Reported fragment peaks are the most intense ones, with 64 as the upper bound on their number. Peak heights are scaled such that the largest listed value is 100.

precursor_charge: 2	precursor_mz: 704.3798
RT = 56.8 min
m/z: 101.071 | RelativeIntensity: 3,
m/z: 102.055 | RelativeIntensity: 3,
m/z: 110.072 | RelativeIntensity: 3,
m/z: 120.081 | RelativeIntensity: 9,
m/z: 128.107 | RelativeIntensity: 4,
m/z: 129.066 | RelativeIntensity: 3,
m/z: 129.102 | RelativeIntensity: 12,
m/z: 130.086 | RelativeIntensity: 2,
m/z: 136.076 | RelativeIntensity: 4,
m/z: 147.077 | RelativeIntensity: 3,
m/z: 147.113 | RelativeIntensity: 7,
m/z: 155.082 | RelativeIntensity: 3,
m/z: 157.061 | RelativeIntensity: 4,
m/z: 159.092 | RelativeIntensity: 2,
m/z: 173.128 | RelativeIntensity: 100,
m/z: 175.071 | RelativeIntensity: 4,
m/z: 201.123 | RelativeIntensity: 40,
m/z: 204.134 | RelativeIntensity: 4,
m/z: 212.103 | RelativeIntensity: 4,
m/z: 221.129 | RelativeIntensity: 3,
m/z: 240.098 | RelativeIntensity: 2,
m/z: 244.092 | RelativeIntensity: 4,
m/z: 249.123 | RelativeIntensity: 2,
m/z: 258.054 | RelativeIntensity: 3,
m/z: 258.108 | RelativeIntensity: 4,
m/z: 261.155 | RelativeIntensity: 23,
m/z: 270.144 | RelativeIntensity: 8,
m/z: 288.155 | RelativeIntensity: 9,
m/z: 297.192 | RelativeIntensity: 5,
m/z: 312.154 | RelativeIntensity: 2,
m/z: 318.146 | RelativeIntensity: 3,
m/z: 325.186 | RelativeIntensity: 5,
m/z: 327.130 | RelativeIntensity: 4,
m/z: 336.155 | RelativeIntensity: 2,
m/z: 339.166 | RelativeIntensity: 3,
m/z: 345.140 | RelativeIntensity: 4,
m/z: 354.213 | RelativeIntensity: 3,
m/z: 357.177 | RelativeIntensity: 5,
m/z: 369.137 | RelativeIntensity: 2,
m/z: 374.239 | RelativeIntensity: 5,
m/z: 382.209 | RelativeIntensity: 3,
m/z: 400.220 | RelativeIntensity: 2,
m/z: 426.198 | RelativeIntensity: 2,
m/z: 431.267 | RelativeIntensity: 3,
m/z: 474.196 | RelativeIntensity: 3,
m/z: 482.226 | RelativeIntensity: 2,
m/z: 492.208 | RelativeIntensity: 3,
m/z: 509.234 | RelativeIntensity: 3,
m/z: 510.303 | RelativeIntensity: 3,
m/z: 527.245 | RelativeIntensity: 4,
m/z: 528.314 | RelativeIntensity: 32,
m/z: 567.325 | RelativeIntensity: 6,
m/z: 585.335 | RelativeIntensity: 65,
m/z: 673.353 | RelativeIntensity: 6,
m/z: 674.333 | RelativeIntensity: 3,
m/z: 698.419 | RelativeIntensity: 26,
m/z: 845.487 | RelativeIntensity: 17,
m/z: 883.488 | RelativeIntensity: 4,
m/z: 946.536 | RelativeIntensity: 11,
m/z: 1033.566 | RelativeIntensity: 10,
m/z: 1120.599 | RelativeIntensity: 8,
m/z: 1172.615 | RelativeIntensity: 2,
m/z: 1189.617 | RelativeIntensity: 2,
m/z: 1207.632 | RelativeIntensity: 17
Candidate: SLSSSTFLGPGLGGK (99%)
Modifications: none
Calculated monoisotopic mass: 1406.7405 Da
Organism: Homo sapiens
Order taken from the database: S1-L2, P10-G11
Ion assignments: Imm-F = 120.081, y1-18 = 129.102, y1-17 = 130.086, internal SS-28 = 147.077, y1 = 147.113, internal GP = 155.082, internal SS-18 = 157.061, a2 = 173.128, internal SS = 175.071, b2 = 201.123, y2 = 204.134, internal GPG = 212.103, internal TF-28 = 221.129, internal TF = 249.123, y3 = 261.155, b3-18 = 270.144, b3 = 288.155, internal STF-18 = 318.146, internal LGPG = 325.186, internal STF = 336.155, b4-18 = 357.177, y4 = 374.239, internal PGLGG = 382.209, y6 = 528.314, y7 = 585.335, y8 = 698.419, y9 = 845.487, y10 = 946.536, y11 = 1033.566, y12 = 1120.599, y13-18 = 1189.617, y13 = 1207.632

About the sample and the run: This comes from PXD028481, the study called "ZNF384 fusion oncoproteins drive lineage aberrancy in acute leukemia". The sample was obtained from Homo sapiens. Digestion protease: trypsin. MS instrument: Q Exactive | fragmentation: HCD.